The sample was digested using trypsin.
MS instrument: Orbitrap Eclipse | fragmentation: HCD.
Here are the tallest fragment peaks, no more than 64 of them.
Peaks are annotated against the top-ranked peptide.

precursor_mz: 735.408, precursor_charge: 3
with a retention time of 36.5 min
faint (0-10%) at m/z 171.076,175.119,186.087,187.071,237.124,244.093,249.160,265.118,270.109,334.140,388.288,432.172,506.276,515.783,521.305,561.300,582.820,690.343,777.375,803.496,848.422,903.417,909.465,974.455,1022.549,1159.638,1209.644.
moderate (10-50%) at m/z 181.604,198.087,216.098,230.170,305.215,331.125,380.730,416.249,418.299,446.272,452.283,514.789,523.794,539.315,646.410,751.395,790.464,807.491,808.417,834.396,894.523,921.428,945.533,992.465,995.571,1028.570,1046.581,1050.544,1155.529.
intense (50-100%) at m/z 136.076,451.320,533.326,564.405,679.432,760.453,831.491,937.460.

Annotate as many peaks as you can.
136.076 is imm(Y), 186.087 is int(NA), 198.087 is int(NT-H2O), 216.098 is int(NT), 237.124 is int(TY-CO), 244.093 is int(QD), 265.118 is int(TY), 305.215 is tag ion, 331.125 is int(SQD), 418.299 is b1+, 432.172 is int(TSQD), 451.320 is y1+, 533.326 is b2+, 564.405 is y2+, 646.410 is b3+, 679.432 is y3+, 760.453 is b4+, 790.464 is y4-NH3+, 803.496 is a5+, 807.491 is y4+, 831.491 is b5+, 894.523 is y5+, 945.533 is b6+, 995.571 is y6+, 1028.570 is b7-H2O+, 1046.581 is b7+, 1209.644 is b8+

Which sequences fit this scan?
(tmtpro)-LDINANTYTSQDLK(tmtpro), probability 99%